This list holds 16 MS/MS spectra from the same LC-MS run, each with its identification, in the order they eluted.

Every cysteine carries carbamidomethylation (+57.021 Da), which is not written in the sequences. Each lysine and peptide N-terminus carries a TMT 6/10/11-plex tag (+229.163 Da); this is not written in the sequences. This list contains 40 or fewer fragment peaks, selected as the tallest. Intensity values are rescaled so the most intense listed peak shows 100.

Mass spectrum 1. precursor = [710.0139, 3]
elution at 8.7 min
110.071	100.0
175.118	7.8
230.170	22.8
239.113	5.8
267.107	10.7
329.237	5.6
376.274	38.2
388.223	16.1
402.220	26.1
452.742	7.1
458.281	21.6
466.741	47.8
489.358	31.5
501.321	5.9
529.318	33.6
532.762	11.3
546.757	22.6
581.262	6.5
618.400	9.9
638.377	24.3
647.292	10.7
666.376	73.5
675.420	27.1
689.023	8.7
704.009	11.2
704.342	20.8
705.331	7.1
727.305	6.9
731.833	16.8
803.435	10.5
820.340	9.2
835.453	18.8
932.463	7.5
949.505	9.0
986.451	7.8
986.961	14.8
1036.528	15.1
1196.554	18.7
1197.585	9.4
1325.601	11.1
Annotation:
110.071 imm. H
230.170 cleaved tag
239.113 internal HE-CO
267.107 internal HE
329.237 b1+
376.274 y1+
402.220 b5++
458.281 b2+
466.741 b6++
489.358 y2+
501.321 a3+
529.318 b3+
546.757 b7++
581.262 b8-H2O++
618.400 y3+
638.377 a4+
647.292 b9++
666.376 b4+
675.420 y4+
704.009 precursor-H2O+++
704.342 precursor-NH3+++
727.305 b10++
731.833 y10++
803.435 b5+
820.340 b12++
835.453 y5+
949.505 y6+
1036.528 y7+
1196.554 y8+
1325.601 y9+
Putative peptide: VEAHHECSNCGELK
Confidence: 99%

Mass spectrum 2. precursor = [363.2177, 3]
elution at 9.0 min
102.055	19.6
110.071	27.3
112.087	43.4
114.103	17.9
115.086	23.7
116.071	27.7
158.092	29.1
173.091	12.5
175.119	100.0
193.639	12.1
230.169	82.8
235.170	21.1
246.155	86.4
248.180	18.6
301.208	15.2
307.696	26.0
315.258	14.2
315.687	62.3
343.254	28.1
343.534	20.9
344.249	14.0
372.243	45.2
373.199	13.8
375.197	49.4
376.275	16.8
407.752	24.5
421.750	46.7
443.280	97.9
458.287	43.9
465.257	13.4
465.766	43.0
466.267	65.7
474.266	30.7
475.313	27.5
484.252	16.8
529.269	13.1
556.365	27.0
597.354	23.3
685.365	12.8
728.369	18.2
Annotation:
102.055 imm. E
112.087 imm. R-NH3
158.092 y1-NH3+
175.119 y1+
230.169 cleaved tag
246.155 y2+
307.696 b3++
315.258 a1+
315.687 y5++
343.254 b1+
373.199 y6++
375.197 y3+
421.750 b5++
474.266 y4+
597.354 b3-NH3+
728.369 y6-NH3+
Putative peptide: IDRVEAR
Confidence: 99%

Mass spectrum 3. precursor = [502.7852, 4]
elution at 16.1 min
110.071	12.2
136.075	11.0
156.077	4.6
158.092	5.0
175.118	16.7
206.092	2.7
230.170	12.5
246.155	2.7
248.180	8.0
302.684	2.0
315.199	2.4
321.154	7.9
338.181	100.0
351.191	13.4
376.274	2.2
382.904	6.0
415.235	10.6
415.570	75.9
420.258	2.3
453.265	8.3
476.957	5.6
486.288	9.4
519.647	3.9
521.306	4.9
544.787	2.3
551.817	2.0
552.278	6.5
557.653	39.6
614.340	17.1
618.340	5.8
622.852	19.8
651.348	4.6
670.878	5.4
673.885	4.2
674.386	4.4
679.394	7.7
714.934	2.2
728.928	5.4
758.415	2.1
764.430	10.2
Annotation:
136.075 imm. Y
158.092 y1-NH3+
175.118 y1+
230.170 cleaved tag
321.154 y2-NH3+
338.181 y2+
351.191 b4++
415.570 b7+++
453.265 b8+++
486.288 b9+++
521.306 b5-NH3++
552.278 y4+
557.653 b11+++
614.340 b7-NH3++
622.852 b7++
651.348 y5+
670.878 b8-NH3++
679.394 b8++
728.928 b9++
764.430 y6+
Putative peptide: RAEDKADLVVDYR
Confidence: 99%

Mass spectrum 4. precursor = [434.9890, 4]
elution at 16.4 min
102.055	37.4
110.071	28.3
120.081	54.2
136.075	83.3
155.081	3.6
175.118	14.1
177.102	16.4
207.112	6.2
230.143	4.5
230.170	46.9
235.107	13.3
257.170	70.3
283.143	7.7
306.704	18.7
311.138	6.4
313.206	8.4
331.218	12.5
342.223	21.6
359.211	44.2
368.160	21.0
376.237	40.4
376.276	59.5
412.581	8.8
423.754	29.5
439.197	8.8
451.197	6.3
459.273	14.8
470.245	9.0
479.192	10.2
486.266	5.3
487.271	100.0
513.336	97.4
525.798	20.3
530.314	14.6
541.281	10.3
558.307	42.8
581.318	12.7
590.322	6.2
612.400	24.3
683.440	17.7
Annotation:
102.055 imm. E
110.071 imm. H
120.081 imm. F
136.075 imm. Y
207.112 internal YA-CO
230.170 cleaved tag
235.107 internal YA
257.170 y2++
283.143 internal FY-CO
306.704 y3++
311.138 internal FY
331.218 a1+
342.223 y4++
359.211 b1+
368.160 internal GFY
376.276 y1+
423.754 y5++
439.197 internal GFYA
459.273 a2+
470.245 b2-NH3+
487.271 b2+
513.336 y2+
525.798 y7++
530.314 a3+
541.281 b3-NH3+
558.307 b3+
581.318 y8-H2O++
590.322 y8++
612.400 y3+
683.440 y4+
Putative peptide: EQAEGFYAVHK
Confidence: 99%

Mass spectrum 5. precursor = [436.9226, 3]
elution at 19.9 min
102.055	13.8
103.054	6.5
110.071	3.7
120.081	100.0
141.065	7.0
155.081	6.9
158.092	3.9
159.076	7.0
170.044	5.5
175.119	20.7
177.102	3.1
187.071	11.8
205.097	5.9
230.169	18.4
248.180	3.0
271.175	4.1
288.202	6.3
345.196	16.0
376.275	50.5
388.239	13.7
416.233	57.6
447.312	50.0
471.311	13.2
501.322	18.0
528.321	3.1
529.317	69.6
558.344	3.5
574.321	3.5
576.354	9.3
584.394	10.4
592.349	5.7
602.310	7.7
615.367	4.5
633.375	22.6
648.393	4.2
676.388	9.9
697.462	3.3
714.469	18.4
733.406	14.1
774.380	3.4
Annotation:
102.055 imm. E
120.081 imm. F
159.076 internal GE-CO
177.102 internal FG-CO
187.071 internal GE
205.097 internal FG
230.169 cleaved tag
345.196 b1+
376.275 y1+
388.239 a2+
416.233 b2+
447.312 y2+
501.322 a3+
529.317 b3+
558.344 y3-H2O+
576.354 y3+
615.367 y4-H2O+
633.375 y4+
648.393 a4+
676.388 b4+
733.406 b5+
Putative peptide: DAIFGEAK
Confidence: 99%

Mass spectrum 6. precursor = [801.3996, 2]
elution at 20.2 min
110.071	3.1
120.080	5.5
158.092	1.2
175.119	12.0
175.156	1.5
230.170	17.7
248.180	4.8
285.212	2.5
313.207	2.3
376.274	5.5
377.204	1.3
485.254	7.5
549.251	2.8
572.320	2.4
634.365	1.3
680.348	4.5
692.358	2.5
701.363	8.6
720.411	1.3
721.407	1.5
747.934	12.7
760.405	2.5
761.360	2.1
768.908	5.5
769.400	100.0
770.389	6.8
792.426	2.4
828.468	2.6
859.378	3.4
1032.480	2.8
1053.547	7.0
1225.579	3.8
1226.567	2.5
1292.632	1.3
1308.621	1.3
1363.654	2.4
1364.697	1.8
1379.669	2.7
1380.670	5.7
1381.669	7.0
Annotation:
120.080 imm. F
158.092 y1-NH3+
175.119 y1+
230.170 cleaved tag
377.204 b1+
485.254 b3-CH4SO+
549.251 b3+
634.365 y6+
721.407 y7+
769.400 precursor-CH4SO++
792.426 y8+
1053.547 y10+
1225.579 y12+
Putative peptide: M(ox)GDNFASGAFIAR
Confidence: 90%

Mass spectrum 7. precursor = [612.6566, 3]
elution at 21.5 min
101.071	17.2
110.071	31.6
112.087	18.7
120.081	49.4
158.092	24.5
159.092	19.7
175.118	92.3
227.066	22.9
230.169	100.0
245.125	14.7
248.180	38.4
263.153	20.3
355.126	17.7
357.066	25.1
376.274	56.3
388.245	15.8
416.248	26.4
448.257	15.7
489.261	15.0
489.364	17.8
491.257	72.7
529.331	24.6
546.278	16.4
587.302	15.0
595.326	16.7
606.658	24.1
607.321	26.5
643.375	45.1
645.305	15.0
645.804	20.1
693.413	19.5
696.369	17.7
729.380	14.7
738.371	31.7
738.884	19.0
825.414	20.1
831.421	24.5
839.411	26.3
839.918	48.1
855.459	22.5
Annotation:
112.087 imm. R-NH3
120.081 imm. F
158.092 y1-NH3+
159.092 imm. W
175.118 y1+
230.169 cleaved tag
245.125 y2-NH3+
416.248 b1+
448.257 y4+
491.257 y8++
529.331 b2+
595.326 y5+
606.658 precursor-H2O+++
643.375 b3+
645.305 y11-H2O++
645.804 y11-NH3++
696.369 y6+
729.380 b10-H2O++
738.371 b10++
825.414 y7+
831.421 b12++
855.459 b5+
Putative peptide: WLNPDRETFSVSR
Confidence: 99%

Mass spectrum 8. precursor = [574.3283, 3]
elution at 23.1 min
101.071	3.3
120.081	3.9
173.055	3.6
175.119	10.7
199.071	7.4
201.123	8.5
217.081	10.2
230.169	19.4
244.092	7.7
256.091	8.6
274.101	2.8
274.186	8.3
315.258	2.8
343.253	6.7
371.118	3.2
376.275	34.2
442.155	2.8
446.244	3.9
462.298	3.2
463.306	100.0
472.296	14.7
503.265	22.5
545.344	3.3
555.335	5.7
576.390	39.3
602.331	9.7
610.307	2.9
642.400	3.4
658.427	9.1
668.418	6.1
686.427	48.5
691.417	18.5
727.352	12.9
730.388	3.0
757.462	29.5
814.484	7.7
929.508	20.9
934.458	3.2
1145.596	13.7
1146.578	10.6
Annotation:
173.055 internal GD
199.071 internal DT-H2O
201.123 internal LS
217.081 internal DT
230.169 cleaved tag
244.092 internal AGD
256.091 internal GDT-H2O
274.101 internal GDT
315.258 a1+
343.253 b1+
376.275 y1+
463.306 y2+
472.296 b2+
545.344 a3+
555.335 b3-H2O+
576.390 y3+
658.427 a4+
668.418 b4-H2O+
686.427 b4+
691.417 y4+
757.462 b5+
814.484 b6+
929.508 b7+
1145.596 b9+
Putative peptide: LETLAGDTDLSK
Confidence: 99%

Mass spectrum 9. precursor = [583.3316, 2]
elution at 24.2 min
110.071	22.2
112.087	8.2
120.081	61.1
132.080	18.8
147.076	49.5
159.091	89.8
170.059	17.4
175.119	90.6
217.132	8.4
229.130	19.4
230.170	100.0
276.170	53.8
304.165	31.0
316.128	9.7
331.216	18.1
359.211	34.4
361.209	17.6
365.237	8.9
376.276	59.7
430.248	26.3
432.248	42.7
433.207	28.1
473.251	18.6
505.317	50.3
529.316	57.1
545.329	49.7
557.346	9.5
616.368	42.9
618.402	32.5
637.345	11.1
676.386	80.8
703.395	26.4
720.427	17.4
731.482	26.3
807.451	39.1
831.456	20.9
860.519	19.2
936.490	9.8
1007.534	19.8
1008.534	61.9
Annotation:
112.087 imm. R-NH3
120.081 imm. F
175.119 y1+
229.130 y2-NH3+
230.170 cleaved tag
331.216 a1+
359.211 b1+
430.248 b2+
473.251 y4-NH3+
529.316 b3+
637.345 y5+
676.386 b4+
807.451 y7+
Putative peptide: EAVFPFAR
Confidence: 98%

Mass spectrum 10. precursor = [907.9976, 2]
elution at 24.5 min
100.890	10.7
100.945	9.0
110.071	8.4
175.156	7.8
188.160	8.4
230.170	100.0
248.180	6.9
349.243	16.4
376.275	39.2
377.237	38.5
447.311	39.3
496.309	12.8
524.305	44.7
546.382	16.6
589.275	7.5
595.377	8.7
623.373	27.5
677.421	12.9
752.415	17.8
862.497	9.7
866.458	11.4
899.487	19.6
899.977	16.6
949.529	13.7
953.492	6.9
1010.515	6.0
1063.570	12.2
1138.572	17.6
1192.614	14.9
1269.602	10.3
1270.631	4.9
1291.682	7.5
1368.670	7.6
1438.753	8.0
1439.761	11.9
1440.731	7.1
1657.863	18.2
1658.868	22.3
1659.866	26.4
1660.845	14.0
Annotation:
230.170 cleaved tag
349.243 a1+
376.275 y1+
377.237 b1+
447.311 y2+
496.309 a2+
524.305 b2+
546.382 y3+
595.377 a3+
623.373 b3+
677.421 y4+
752.415 b4+
862.497 y6+
866.458 b5+
899.487 precursor-NH3++
949.529 y7+
953.492 b6+
1010.515 b7+
1063.570 y8+
1138.572 b8+
1192.614 y9+
1269.602 b9+
1291.682 y10+
1368.670 b10+
1438.753 y11+
1439.761 y11+ 13C
Putative peptide: FFVENSGQMVAK
Confidence: 99%

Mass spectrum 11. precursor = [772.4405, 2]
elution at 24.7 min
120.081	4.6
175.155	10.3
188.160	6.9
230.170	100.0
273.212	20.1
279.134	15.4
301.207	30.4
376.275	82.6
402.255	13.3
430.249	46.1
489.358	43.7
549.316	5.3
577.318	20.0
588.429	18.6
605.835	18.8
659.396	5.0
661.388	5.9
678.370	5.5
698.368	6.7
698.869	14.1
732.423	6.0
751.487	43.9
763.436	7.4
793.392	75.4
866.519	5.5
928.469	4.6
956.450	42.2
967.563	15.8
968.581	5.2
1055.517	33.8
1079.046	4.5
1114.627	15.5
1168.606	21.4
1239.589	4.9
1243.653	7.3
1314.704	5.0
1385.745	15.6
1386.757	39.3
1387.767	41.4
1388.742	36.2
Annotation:
120.081 imm. F
230.170 cleaved tag
273.212 a1+
301.207 b1+
376.275 y1+
402.255 a2+
430.249 b2+
489.358 y2+
549.316 a3+
577.318 b3+
588.429 y3+
678.370 b4+
751.487 y4+
763.436 precursor-H2O++
793.392 b5+
866.519 y5+
956.450 b6+
967.563 y6+
1055.517 b7+
1114.627 y7+
1168.606 b8+
Putative peptide: AEFTDYVIK
Confidence: 99%

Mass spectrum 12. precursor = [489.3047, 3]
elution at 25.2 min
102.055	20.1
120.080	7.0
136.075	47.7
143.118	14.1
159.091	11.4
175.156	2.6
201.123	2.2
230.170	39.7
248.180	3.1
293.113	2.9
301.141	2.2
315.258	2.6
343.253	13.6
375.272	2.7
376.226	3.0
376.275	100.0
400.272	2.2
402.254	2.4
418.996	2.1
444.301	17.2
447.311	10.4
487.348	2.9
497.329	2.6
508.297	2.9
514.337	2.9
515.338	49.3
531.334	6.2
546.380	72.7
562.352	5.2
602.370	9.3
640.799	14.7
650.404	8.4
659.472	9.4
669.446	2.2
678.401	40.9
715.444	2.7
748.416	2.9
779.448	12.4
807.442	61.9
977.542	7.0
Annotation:
102.055 imm. E
136.075 imm. Y
230.170 cleaved tag
293.113 internal YE
315.258 a1+
343.253 b1+
376.275 y1+
444.301 b2+
487.348 a3+
497.329 b3-H2O+
515.338 b3+
546.380 y3+
650.404 a4+
678.401 b4+
779.448 a5+
807.442 b5+
977.542 b7+
Putative peptide: LTAYELGIK
Confidence: 99%

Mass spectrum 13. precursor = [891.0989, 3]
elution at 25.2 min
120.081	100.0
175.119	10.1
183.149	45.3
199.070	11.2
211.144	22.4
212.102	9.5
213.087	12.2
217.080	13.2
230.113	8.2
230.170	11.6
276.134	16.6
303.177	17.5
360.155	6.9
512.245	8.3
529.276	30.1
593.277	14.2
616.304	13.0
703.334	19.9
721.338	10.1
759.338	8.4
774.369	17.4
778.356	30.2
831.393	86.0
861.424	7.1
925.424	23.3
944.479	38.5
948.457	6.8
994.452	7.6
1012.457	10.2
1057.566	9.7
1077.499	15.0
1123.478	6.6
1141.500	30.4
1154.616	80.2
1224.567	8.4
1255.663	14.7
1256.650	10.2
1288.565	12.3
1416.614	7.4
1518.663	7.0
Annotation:
120.081 imm. F
175.119 y1+
183.149 internal PI-CO
199.070 internal TD-H2O
211.144 internal PI
212.102 internal QT-H2O
217.080 internal TD
230.113 internal QT
230.170 cleaved tag
276.134 internal FQ
303.177 y3+
512.245 y5-NH3+
529.276 y5+
593.277 b3+
616.304 y6+
703.334 y7+
721.338 b4+
774.369 y8+
778.356 b5+
831.393 y9+
861.424 b6-CH4SO+
925.424 b6+
944.479 y10+
948.457 b7-CH4SO+
994.452 b7-H2O+
1012.457 b7+
1057.566 y11+
1077.499 b8-CH4SO+
1123.478 b8-H2O+
1141.500 b8+
1154.616 y12+
1224.567 b9-CH4SO+
1255.663 y13+
1288.565 b9+
1416.614 b10+
Putative peptide: M(ox)TDQGFSEFQTPILGASSPEGAR
Confidence: 99%

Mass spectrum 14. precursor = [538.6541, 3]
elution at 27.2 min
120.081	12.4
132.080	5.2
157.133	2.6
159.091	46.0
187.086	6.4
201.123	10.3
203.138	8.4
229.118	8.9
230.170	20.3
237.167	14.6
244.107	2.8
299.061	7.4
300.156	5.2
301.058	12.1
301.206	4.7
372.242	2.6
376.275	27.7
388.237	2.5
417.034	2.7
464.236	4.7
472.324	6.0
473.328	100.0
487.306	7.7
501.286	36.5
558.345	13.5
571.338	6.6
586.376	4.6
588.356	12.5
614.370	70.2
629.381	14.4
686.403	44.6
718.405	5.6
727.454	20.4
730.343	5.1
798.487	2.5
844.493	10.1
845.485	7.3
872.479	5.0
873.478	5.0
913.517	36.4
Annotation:
201.123 internal DI-CO
229.118 internal DI
230.170 cleaved tag
237.167 y2++
300.156 internal IAD
301.206 b1+
372.242 b2+
376.275 y1+
473.328 y2+
501.286 b3+
586.376 a4+
588.356 y3+
614.370 b4+
727.454 b5+
798.487 b6+
913.517 b7+
Putative peptide: AAELIADIDPK
Confidence: 99%

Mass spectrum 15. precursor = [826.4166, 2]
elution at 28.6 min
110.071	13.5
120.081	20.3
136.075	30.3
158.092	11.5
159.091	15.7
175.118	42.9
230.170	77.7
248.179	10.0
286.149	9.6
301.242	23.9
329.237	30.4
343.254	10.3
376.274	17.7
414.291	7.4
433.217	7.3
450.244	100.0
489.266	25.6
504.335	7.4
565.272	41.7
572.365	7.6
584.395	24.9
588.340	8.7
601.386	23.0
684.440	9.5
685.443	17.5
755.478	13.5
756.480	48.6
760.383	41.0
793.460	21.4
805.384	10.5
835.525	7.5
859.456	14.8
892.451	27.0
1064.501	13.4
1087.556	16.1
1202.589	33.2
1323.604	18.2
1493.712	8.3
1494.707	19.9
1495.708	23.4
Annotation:
120.081 imm. F
158.092 y1-NH3+
175.118 y1+
230.170 cleaved tag
286.149 y3-NH3+
301.242 a1+
329.237 b1+
433.217 y4-NH3+
450.244 y4+
489.266 b2+
565.272 y5+
588.340 b3+
760.383 b5+
859.456 b6+
892.451 y8+
1064.501 y10+
1087.556 b8+
1202.589 b9+
1323.604 y12+
Putative peptide: VCVGDVLDDFGAR
Confidence: 99%

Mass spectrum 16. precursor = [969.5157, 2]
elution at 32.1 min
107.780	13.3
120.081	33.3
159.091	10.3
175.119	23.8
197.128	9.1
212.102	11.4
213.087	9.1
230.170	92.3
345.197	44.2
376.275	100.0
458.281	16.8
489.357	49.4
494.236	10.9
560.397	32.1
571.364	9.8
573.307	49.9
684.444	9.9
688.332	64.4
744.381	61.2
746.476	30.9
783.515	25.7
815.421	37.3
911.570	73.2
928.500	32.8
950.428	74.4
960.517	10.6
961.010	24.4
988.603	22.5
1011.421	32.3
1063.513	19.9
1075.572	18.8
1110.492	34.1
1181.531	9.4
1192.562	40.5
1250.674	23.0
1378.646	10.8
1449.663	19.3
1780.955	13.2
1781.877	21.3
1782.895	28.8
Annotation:
120.081 imm. F
159.091 imm. W
230.170 cleaved tag
345.197 b1+
376.275 y1+
458.281 b2+
489.357 y2+
560.397 y3+
573.307 b3+
688.332 b4+
746.476 y4+
950.428 b6+
960.517 precursor-H2O++
961.010 precursor-NH3++
988.603 y6+
1063.513 b7+
1192.562 b8+
1378.646 b9+
1449.663 b10+
Putative peptide: DLDDFDLEWALK
Confidence: 99%
Looks chimeric with: M(ox)QFDDEVAETSDAFFLAPLCQAR, 3+, precursor 969.45. Ions: y1+ 175.119, y6+ 744.381, y7+ 815.421, y8+ 928.500, b6+ 1011.421, y9+ 1075.572, b7+ 1110.492, b8+ 1181.531

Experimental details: The material is from Qipengyuania flava. Sample details: strain: 21-3; genome: CP032228; material: cells; genotype: wild type; medium: 2216E marine broth in artificial seawater. Protease used: trypsin. Instrument: Q Exactive Plus, HCD.